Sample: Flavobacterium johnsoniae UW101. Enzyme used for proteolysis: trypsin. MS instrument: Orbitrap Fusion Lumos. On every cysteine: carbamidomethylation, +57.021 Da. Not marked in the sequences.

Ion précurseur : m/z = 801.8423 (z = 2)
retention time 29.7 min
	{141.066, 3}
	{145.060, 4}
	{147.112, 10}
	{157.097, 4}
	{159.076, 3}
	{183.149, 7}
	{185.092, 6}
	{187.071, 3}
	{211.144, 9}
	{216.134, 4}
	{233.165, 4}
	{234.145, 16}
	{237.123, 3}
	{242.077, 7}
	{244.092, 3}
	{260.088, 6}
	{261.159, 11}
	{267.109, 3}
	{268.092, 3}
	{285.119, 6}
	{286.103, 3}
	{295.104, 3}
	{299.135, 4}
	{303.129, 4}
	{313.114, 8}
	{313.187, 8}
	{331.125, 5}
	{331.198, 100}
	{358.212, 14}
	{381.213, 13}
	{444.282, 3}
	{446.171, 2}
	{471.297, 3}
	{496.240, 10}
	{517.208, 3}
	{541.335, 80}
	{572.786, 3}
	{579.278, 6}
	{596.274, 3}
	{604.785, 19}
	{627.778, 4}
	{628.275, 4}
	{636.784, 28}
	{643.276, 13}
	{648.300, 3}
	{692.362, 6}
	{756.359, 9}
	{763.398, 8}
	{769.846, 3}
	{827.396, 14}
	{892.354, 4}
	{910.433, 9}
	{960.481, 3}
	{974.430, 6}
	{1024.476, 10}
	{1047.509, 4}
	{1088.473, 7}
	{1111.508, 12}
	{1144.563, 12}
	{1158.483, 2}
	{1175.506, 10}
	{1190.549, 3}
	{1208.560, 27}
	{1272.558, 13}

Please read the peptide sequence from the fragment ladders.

The 2+ precursor at m/z 801.8423 corresponds to a neutral mass of 1601.670 Da.

y series (read from the C-terminus; start 19.018, water plus a proton):
y1 147.112: +128.094 = K
y2 234.145: +87.033 = S
y3 381.213: +147.068 = F
y4 496.240: +115.027 = D
y5 643.276: +147.036 = M(+15.99)
y6 756.359: +113.083 = L/I
y7 827.396: +71.037 = A
y8 974.430: +147.034 = M(+15.99)
y9 1088.473: +114.043 = N
y10 1175.506: +87.033 = S
y11 1272.558: +97.052 = P
Subtracting the last y ion from MH+: 330.12 = a gap (residues unknown)

b ions read from the N-terminal end; the starting point is a proton (1.007):
b ion 187.071: +186.064 = a gap (could be W, or A + D, or E + G, in either order)
b ion 244.092: +57.021 = G
b ion 331.125: +87.033 = S

From these steps alone: [186.064 Da]GSPSNM[Oxidation]ALM[Oxidation]DFSK. Leu and Ile weigh the same, so both are written L.

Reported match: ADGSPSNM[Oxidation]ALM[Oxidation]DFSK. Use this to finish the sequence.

186.064 Da is AD, whose residues add up to 186.064.
Total: 1601.670 Da calculated, 1601.670 Da from the precursor.

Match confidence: confident, 99%
Annotation: 147.11 y1; 159.08 a2; 187.07 b2; 216.13 y2-H2O; 234.15 y2; 242.08 int DGS-H2O; 244.09 b3; 260.09 int DGS; 299.14 int PSN; 303.13 a4; 313.11 b4-H2O; 331.13 b4; 381.21 y3; 446.17 int PSNM[Oxidation]; 496.24 y4; 517.21 int PSNM[Oxidation]A; 579.28 y5-CH4SO; 604.79 y11-CH4SO^2; 627.78 y11-H2O^2; 628.28 y11-NH3^2; 636.78 y11^2; 643.28 y5; 692.36 y6-CH4SO; 756.36 y6; 763.40 y7-CH4SO; 769.85 p-CH4SO^2; 827.40 y7; 910.43 y8-CH4SO; 974.43 y8; 1024.48 y9-CH4SO; 1088.47 y9; 1111.51 y10-CH4SO; 1158.48 y10-NH3; 1175.51 y10; 1208.56 y11-CH4SO; 1272.56 y11